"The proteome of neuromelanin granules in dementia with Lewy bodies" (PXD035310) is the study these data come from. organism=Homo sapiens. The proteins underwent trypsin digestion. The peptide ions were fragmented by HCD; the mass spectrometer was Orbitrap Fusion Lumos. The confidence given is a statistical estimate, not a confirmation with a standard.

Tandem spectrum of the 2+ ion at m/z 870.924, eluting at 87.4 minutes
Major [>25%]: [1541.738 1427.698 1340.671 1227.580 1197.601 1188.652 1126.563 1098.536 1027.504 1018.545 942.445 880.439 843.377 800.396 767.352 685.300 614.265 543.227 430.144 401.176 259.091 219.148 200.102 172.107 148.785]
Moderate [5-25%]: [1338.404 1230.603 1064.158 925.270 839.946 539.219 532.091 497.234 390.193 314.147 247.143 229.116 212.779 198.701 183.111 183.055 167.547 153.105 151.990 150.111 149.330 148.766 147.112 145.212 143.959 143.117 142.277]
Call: [Carbamidomethyl]-AANSLEAFIFETQDK
Assignment confidence: 55%
Ions assigned: {"147.112": "y1", "172.107": "a2", "200.102": "b2", "314.147": "b3", "390.193": "y3", "401.176": "b4", "497.234": "b5-NH3", "767.352": "y6", "880.439": "y7", "1027.504": "y8", "1098.536": "y9", "1227.580": "y10", "1340.671": "y11", "1427.698": "y12", "1541.738": "y13"}